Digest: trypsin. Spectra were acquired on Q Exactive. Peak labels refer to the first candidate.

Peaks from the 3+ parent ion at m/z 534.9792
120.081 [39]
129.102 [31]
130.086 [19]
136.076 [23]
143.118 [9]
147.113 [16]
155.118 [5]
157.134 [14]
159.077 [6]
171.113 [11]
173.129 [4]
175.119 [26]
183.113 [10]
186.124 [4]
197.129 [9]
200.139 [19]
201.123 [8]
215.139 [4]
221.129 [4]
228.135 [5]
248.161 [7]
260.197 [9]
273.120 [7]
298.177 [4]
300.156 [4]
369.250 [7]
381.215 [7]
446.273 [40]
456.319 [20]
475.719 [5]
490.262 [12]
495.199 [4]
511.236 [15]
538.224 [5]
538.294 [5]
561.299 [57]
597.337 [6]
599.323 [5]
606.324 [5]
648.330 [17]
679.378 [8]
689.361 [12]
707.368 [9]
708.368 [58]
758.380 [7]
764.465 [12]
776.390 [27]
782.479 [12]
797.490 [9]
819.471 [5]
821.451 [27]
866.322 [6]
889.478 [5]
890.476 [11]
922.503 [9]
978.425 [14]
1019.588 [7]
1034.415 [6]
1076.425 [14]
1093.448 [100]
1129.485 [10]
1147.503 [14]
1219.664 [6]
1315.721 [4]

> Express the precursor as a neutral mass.
Neutral mass: 1601.916 Da; formula: (m/z − 1.00728) × 3.

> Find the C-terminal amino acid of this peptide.
Arginine (R)

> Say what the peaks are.
708.368 y6; 561.299 y5; 446.273 y4; 120.081 imm. F; 821.451 y7; 175.119 y1; 157.134 a2; 782.479 b8; 764.465 b8-H2O; 922.503 y8; 1219.664 y11; 298.177 int(PSL)

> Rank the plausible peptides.
AIAKPSLTLFDSLAR
Chance of being right: 99%
Likely also present: VAELQGILGASATVDR/3 at m/z 533.96, with 171.113 b2; 300.156 b3; 490.262 y4; 648.330 y6; 776.390 y8; 889.478 y9